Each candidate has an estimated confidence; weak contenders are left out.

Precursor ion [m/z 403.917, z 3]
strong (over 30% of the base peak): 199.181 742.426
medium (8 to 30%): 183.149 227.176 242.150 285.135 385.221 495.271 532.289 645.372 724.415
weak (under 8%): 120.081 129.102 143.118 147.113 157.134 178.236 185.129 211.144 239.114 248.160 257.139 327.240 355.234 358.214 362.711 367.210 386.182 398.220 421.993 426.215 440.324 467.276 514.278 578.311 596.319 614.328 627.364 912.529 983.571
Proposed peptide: LLAGLPLFHTK
How sure: 99%
Modifications: none
Monoisotopic mass: 1208.7281 Da
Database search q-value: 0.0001
Source protein: Atlastin-like isoform X1 (LOC113501762, A0A7E5WDP5)
Taxon: Trichoplusia ni
Measured neutral mass: 1208.729 Da
Stretches of unproven order: none
Peak annotations: [(120.081, "F immonium"), (129.102, "y1-H2O+"), (147.113, "y1+"), (157.134, "int LA-CO"), (183.149, "int LP-CO"), (185.129, "int LA"), (199.181, "a2+"), (211.144, "int LP"), (227.176, "b2+"), (239.114, "int HT"), (242.150, "int LAG"), (248.160, "y2+"), (257.139, "int FH-CO"), (285.135, "int FH"), (327.240, "a4+"), (355.234, "b4+"), (358.214, "int PLF"), (362.711, "y6-H2O++"), (367.210, "y3-H2O+"), (385.221, "y3+"), (386.182, "int FHT"), (398.220, "int LFH"), (495.271, "int PLFH"), (514.278, "y4-H2O+"), (532.289, "y4+"), (596.319, "int PLFHT"), (627.364, "y5-H2O+"), (645.372, "y5+"), (724.415, "y6-H2O+"), (742.426, "y6+"), (912.529, "y8+"), (983.571, "y9+")]

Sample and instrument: Species in the dataset: Spodoptera frugiperda and Trichoplusia ni. The protease used was trypsin. Multiply charged fragments may be listed at their singly charged m/z, since the data were charge-deconvoluted.